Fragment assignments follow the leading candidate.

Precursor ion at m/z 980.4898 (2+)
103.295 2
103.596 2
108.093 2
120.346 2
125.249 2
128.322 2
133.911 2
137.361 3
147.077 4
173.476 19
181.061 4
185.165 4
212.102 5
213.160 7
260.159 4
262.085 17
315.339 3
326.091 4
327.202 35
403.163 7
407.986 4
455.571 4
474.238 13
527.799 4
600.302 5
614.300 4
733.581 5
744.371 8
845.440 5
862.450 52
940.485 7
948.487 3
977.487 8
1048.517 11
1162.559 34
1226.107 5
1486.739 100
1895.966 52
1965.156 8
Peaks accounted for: y1 147.077, a2 185.165, internal PN 212.102, b2 213.160, y2 260.159, internal NM[+15.9949] 262.085, b3 327.202, b4 474.238, y7 862.450, precursor-CH4SO++ 948.487, y8 977.487, y9 1048.517, y10 1162.559, y13 1486.739
Top hit: VLNM[+15.9949]PNLNADQRNGFIQ (prob. 99%)
Mods: oxidation on M4 | Formula: C83H134N26O27S | Mass error: +0.9 ppm | Explained intensity: 64% | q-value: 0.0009 | From protein: Immunoglobulin G-binding protein A (spa, P38507) | Location: 50-66 | Organism: Staphylococcus aureus | Observed mass: 1958.965 Da

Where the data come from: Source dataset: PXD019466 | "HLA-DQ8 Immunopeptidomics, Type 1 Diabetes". The sample under study is from Homo sapiens. Experimental condition: material: B lymphoblastoid cells (EBV-transformed), HLA-DQ8 immunopurified peptides; extract: anti-HLA-DQ immunoaffinity, acid elution. Proteolytic digestion was not part of the sample preparation. Instrument: Orbitrap Fusion.